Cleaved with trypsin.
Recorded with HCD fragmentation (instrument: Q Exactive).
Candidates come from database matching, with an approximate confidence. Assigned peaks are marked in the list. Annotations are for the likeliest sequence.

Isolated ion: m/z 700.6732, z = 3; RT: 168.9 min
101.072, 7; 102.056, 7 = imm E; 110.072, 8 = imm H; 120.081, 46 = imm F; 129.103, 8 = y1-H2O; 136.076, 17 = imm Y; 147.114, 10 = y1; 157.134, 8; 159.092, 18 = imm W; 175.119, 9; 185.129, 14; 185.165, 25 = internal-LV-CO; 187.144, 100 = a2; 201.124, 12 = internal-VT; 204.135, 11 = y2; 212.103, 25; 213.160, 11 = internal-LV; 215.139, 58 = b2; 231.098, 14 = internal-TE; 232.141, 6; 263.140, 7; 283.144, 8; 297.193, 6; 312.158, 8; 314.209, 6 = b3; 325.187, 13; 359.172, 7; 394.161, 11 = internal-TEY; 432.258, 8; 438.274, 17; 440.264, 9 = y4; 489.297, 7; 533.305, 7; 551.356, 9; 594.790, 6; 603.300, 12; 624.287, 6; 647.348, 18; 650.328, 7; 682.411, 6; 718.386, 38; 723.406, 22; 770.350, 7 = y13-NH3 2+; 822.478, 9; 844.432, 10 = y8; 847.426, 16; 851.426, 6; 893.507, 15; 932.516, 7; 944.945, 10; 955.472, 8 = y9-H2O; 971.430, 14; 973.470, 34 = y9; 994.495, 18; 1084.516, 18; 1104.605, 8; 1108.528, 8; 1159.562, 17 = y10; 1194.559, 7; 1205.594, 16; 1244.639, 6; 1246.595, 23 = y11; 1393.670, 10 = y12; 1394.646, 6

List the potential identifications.
TLVTEYFSWEGEFAHVGK
Confidence: secure, 99%

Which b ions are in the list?
b2 and b3.

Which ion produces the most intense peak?
m/z 187.144 is labelled a2, which refers to the first 2 residues (TL), charge 1+, minus CO.